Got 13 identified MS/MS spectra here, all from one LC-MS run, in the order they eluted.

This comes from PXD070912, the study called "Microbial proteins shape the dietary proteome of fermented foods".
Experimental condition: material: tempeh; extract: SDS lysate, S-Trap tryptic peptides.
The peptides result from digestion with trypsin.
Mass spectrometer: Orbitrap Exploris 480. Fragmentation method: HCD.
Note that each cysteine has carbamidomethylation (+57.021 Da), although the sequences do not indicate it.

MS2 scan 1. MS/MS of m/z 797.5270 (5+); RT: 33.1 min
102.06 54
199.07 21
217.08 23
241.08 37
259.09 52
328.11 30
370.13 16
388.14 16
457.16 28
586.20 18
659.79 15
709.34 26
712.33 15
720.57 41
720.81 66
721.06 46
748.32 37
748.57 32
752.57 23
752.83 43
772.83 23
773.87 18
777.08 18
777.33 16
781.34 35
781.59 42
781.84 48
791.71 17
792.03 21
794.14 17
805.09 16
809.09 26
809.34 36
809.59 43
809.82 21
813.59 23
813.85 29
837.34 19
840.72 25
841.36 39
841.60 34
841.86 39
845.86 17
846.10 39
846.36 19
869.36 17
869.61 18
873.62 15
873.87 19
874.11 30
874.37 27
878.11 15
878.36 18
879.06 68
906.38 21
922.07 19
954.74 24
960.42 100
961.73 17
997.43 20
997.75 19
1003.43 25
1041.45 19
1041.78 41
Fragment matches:
mz,ion
709.34,y12^2
773.87,y13^2 +E
840.72,y21^3
879.06,y22^3 +D
922.07,y23^3 +E
960.42,y24^3 +D
1041.45,y26^3 +DQ
217.08,b2 +ES
199.07,b2-18
328.11,b3-18
457.16,b4-18
586.20,b5-18
102.06,a1
370.13,int EEE-18
388.14,int EEE
1041.78,y26^3 M+1
Sequences that fit:
1) ESEEEEEDQDEDEEQDKESQESEGSESQREPRR, 90%

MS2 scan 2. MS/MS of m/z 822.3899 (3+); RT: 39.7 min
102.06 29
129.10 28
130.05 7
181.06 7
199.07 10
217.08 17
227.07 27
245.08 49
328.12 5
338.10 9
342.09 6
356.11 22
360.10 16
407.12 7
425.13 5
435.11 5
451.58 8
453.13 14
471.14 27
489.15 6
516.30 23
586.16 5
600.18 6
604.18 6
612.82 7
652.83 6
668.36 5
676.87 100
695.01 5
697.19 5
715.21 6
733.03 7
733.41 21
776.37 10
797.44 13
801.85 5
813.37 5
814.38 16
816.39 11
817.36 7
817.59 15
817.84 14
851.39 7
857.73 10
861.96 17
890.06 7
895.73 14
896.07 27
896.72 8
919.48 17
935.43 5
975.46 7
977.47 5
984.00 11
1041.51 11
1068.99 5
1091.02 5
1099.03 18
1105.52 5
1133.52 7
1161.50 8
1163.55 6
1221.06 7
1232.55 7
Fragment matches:
mz,ion
1161.50,y10
1232.55,y11 +A
1068.99,y19^2
1133.52,y20^2 +E
1105.52,b10
652.83,b12^2 +KA
935.43,b17^2
129.10,y1-18
801.85,y14-18^2
816.39,prec-18^3
102.06,immonium E
Sequences that fit:
1) AKETKDATMEKAGEYTDYASQK, 90%

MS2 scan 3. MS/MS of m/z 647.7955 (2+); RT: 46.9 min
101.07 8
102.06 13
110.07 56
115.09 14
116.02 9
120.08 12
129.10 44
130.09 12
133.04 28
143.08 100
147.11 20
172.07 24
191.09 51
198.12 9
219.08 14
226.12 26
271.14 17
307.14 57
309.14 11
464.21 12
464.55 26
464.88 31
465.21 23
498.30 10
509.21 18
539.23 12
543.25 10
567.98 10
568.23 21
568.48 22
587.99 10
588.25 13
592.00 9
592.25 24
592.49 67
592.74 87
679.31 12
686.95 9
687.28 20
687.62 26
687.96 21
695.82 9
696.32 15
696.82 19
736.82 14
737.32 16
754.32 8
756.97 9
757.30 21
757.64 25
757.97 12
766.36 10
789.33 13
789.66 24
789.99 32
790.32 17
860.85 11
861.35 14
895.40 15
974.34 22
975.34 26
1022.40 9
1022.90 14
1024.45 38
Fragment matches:
mz,ion
147.11,y1 +K
539.23,y4 +CTM
766.36,y6 +NI
895.40,y7 +E
1024.45,y8 +E
172.07,b2 +NG
271.14,b3 +V
129.10,y1-18
130.09,y1-17
102.06,immonium E
133.04,immonium C(cam)
Sequences that fit:
1) NGVEENICTMK, 90%

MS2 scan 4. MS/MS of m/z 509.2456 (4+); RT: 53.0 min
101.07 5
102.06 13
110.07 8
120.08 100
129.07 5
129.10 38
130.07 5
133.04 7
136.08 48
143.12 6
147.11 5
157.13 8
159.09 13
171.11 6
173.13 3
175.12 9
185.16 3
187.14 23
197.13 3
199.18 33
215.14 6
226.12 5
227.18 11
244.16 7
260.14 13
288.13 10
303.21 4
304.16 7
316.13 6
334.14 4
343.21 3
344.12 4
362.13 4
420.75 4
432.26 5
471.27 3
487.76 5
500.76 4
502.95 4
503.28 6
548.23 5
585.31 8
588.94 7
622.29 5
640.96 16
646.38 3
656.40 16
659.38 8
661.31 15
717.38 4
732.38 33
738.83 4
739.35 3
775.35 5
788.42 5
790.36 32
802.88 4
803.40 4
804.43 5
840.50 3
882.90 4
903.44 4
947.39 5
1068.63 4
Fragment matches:
mz,ion
175.12,y1 +R
303.21,y2 +K
432.26,y3 +E
659.38,y5 +NI
788.42,y6 +E
487.76,y7^2 +W
738.83,y11^2
802.88,y12^2 +K
882.90,y13^2 +C
588.94,y13^3
640.96,y15^3 +GV
171.11,b2 +LG
143.12,a2
102.06,immonium E
133.04,immonium C(cam)
159.09,immonium W
Sequences that fit:
1) LGVCKEEEDWENIEKR, 90%

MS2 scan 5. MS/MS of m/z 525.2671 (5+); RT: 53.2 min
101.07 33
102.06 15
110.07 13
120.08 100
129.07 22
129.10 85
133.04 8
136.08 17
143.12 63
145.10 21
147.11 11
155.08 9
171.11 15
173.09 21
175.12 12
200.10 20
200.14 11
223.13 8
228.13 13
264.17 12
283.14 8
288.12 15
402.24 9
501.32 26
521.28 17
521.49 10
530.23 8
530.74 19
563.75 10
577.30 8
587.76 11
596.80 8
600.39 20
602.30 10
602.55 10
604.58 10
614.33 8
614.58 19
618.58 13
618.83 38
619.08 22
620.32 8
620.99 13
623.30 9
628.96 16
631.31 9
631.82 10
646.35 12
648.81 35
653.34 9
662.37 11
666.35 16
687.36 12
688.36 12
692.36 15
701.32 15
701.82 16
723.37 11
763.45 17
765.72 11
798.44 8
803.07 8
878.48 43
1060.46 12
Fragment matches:
mz,ion
175.12,y1 +R
223.13,y3^2 +NR
688.36,y5 +QD
563.75,y9^2
648.81,y11^2 +GL
646.35,y17^3
765.72,y21^3
129.07,b2 +GA
200.10,b3 +A
692.36,b15^2
101.07,a2
102.06,immonium E
110.07,immonium H
Sequences that fit:
1) GAAQGATEAVKQTLGLGEHDQDNRR, 90%

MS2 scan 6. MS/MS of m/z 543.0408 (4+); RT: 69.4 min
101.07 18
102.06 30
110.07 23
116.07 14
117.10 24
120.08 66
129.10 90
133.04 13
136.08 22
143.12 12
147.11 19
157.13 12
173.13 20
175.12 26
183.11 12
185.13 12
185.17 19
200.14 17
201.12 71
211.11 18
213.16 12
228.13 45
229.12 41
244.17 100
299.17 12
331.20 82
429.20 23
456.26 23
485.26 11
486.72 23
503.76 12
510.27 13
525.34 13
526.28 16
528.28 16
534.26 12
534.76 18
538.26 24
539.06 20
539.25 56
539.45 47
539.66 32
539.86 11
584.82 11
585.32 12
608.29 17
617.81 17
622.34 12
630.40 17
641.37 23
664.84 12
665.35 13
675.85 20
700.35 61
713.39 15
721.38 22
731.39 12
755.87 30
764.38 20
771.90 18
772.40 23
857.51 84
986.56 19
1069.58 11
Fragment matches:
mz,ion
147.11,y1 +K
713.39,y6
1069.58,y9 +QEV
584.82,y10^2 +V
641.37,y11^2 +L
721.38,y12^2 +C
771.90,y13^2 +T
228.13,b2 +QV
299.17,b3 +A
528.28,b5 +TQ
129.10,y1-18
526.28,y9-18^2
211.11,b2-17
510.27,b5-18
101.07,a1
200.14,a2
102.06,immonium E
110.07,immonium H
133.04,immonium C(cam)
585.32,y10^2 M+1
772.40,y13^2 M+1
Sequences that fit:
1) QVATQVTCLVQEVTHKAEK, 99%

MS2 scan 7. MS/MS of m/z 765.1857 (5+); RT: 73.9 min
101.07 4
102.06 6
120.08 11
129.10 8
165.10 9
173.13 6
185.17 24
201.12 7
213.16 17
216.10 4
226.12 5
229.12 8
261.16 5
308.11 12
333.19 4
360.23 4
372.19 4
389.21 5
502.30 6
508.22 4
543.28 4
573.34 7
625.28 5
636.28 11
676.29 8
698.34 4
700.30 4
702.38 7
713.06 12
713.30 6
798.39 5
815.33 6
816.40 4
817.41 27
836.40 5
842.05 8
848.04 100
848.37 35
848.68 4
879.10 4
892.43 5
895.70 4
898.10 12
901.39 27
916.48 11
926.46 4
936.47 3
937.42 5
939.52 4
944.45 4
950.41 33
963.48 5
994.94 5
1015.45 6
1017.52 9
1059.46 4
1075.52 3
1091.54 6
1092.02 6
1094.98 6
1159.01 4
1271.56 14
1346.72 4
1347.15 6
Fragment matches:
mz,ion
261.16,y2 +NK
389.21,y3 +Q
502.30,y4 +I
573.34,y5 +A
702.38,y6 +E
817.41,y7 +D
916.48,y8 +V
1017.52,y9 +T
229.12,b2 +LD
543.28,b5 +SQV
1015.45,b9
508.22,b9^2
1091.54,b19^2
798.39,b21^3 +PN
879.10,b23^3 +LE
898.10,b24^3 +G
129.10,y1-18
372.19,y3-17
201.12,a2
101.07,immonium Q
102.06,immonium E
Sequences that fit:
1) LDSQVYGDHTSQITKEHLEPNLEGLTVDEAIQNK, 90%
Probably mixed in: LVFCPQQAEDDKCGDIGISIDHDDGTR/4 at m/z 766.10, with b2 213.16, y3 333.19, b3 360.23, y6 700.30, y7 815.33

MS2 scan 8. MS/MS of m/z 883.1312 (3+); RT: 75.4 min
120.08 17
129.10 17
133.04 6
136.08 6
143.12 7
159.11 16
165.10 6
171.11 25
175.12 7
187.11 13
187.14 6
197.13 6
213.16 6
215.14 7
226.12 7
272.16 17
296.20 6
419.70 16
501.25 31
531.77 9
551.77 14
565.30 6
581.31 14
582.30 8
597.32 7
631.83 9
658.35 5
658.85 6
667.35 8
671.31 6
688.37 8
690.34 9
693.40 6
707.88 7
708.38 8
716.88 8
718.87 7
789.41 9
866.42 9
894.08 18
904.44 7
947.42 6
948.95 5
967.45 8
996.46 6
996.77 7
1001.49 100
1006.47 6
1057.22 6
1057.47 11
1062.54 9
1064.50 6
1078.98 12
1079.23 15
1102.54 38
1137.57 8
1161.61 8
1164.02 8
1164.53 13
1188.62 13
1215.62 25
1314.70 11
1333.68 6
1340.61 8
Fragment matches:
mz,ion
690.34,y6
789.41,y7 +V
904.44,y8 +D
1001.49,y9 +P
501.25,y9^2
1102.54,y10 +T
551.77,y10^2
1215.62,y11 +I
1314.70,y12 +V
1188.62,y22^2
171.11,b2 +VA
272.16,b3 +T
1137.57,b11
1333.68,b13 +PV
667.35,b13^2
716.88,b14^2 +V
129.10,y1-18
658.35,b13-18^2
707.88,b14-18^2
143.12,a2
187.14,int IT-28
197.13,int PV
213.16,int VI
215.14,int IT
296.20,int PVV
565.30,int PGDPVV
597.32,int PANWK
658.85,b13-18^2 M+1
708.38,b14-18^2 M+1
Sequences that fit:
1) VATPANWKPGDPVVITPDVTNEQAK, 90%

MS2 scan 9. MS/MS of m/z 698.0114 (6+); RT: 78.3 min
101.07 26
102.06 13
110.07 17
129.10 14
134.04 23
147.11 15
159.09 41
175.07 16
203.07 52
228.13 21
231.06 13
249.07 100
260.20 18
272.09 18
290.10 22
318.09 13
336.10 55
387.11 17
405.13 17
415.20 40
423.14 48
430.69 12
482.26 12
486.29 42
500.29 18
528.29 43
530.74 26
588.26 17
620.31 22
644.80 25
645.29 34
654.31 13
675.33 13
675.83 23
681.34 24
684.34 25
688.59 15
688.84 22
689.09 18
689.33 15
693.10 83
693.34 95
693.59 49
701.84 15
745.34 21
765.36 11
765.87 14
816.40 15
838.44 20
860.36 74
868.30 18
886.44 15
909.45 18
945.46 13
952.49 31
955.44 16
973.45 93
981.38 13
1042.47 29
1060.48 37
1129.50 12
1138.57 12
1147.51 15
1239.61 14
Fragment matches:
mz,ion
147.11,y1 +K
260.20,y2 +L
486.29,y4 +PE
838.44,y7 +SQH
952.49,y8 +N
1138.57,y9 +W
1239.61,y10 +T
620.31,y10^2
684.34,y11^2 +Q
886.44,y23^3
228.13,b2 +LN
129.10,y1-18
675.33,y11-18^2
675.83,y11-17^2
101.07,immonium Q
102.06,immonium E
110.07,immonium H
159.09,immonium W
Sequences that fit:
1) LNECQLNNLNALEPDHRVESEGGLIQTWNSQHPELK, 90%
Probably mixed in: LGPM(ox)IGCDLSSDD/2 at m/z 698.29, with y1 134.04, y2 249.07, y3 336.10, b4 415.20, y4 423.14, b5 528.29, b7 745.34, b8 860.36, y8 868.30, b9 973.45, y9 981.38, b10 1060.48, b11 1147.51

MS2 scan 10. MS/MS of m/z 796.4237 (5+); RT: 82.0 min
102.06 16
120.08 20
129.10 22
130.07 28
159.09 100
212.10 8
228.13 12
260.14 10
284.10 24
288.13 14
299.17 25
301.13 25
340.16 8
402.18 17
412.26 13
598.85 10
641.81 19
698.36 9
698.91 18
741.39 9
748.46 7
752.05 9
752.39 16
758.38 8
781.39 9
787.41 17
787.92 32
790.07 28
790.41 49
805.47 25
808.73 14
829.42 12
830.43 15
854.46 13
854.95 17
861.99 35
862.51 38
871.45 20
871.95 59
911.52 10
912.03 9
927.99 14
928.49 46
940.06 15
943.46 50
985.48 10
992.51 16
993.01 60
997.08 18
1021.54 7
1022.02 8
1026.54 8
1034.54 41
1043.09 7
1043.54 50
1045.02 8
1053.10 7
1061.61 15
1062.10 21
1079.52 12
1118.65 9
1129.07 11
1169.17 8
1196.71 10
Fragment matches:
mz,ion
1196.71,y10
598.85,y10^2
698.91,y12^2 +TV
748.46,y13^2 +V
805.47,y14^2 +N
940.06,y17^2 +GVL
997.08,y18^2 +N
1061.61,y19^2 +E
758.38,b6
829.42,b7 +A
943.46,b8 +N
641.81,b11^2 +PNQ
698.36,b12^2 +I
129.10,y1-18
299.17,y5-18^2
1053.10,y19-17^2
340.16,int PNQ
102.06,immonium E
120.08,immonium F
Sequences that fit:
1) FRLPEDANPNQISCTLENGVLNVTVPKVEKKPENK, 90%

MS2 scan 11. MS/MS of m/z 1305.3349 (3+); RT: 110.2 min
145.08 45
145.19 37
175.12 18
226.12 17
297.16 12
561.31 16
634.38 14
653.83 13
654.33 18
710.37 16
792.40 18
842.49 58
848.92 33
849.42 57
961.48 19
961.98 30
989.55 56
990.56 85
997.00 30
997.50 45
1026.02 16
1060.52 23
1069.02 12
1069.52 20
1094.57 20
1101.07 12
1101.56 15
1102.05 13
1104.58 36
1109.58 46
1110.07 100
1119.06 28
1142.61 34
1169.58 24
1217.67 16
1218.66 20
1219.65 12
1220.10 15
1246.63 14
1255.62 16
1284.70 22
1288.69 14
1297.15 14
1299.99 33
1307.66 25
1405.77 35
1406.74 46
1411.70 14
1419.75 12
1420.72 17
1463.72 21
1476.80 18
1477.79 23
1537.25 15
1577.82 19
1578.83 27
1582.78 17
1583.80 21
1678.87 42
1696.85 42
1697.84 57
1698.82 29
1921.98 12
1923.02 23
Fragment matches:
mz,ion
175.12,y1 +R
561.31,y4 +SWL
842.49,y7 +PAL
989.55,y8 +F
1104.58,y9 +D
1217.67,y10 +L
1405.77,y12 +TS
1476.80,y13 +A
1577.82,y14 +T
1678.87,y15 +T
1109.58,y21^2
634.38,b5
1094.57,b10
653.83,b12^2 +PD
1419.75,b13 +I
710.37,b13^2
1582.78,b14 +Y
1696.85,b15 +N
848.92,b15^2
1921.98,b17 +PQ
961.48,b17^2
997.00,b18^2 +A
1069.02,b20^2 +GS
1101.07,y21-17^2
1060.52,b20-17^2
1246.63,b24-17^2
1297.15,b25-17^2
297.16,int PQA
849.42,b15^2 M+1
961.98,b17^2 M+1
997.50,b18^2 M+1
1069.52,b20^2 M+1
1110.07,y21^2 M+1
1218.66,y10 M+1
1477.79,y13 M+1
1578.83,y14 M+1
Sequences that fit:
1) LRHNIGQTSSPDIYNPQAGSVTTATSLDFPALSWLR, 99%

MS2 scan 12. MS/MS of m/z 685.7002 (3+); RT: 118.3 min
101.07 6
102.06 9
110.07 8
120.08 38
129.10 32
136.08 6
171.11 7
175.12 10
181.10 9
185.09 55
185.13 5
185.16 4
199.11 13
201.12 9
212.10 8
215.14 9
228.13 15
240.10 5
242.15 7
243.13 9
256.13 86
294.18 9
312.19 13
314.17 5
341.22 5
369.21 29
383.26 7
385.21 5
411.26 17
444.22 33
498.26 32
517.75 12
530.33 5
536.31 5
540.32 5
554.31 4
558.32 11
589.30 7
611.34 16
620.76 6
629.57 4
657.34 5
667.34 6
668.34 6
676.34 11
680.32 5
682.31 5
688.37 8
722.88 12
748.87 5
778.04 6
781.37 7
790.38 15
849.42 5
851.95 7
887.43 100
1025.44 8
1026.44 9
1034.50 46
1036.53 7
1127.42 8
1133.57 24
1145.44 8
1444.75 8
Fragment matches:
mz,ion
175.12,y1 +R
589.30,y5
676.34,y6 +S
790.38,y7 +N
887.43,y8 +P
444.22,y8^2
1034.50,y9 +F
517.75,y9^2
1133.57,y10 +V
1444.75,y13 +PTI
722.88,y13^2
185.09,b2 +(ac)-AA
256.13,b3 +A
369.21,b4 +I
498.26,b5 +E
611.34,b6 +I
228.13,a3
341.22,a4
171.11,int PT-28
181.10,int PT-18
185.13,int AI
199.11,int PT
212.10,int PN
215.14,int TI
243.13,int IE
294.18,int IPT-18
312.19,int IPT
314.17,int AIE
411.26,int PTIV
101.07,immonium Q
102.06,immonium E
120.08,immonium F
Sequences that fit:
1) (ac)-AAAIEIPTIVFPNSSAQQR, 99%

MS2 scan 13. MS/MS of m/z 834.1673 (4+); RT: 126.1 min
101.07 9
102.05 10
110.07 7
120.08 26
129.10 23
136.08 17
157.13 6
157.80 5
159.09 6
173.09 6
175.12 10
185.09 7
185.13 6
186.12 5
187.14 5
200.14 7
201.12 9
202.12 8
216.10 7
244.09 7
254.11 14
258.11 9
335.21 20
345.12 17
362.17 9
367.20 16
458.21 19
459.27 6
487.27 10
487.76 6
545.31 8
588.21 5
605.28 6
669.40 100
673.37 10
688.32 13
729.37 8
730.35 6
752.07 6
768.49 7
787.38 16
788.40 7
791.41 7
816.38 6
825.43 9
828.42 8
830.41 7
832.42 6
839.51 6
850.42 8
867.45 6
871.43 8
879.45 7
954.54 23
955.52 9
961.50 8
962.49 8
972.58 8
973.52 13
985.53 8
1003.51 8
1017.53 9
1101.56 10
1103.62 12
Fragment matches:
mz,ion
175.12,y1 +R
459.27,y4 +GNI
669.40,y6 +PL
335.21,y6^2
839.51,y8 +AV
954.54,y9 +D
185.09,b2 +(ac)-AA
345.12,b3 +C
458.21,b4 +I
605.28,b5 +F
688.32,b6-18
787.38,b7-18
101.07,immonium Q
102.05,immonium E
120.08,immonium F
Sequences that fit:
1) (ac)-AACIFTVAQDGTADFQTVQEAIDAVPLGNIR, 90%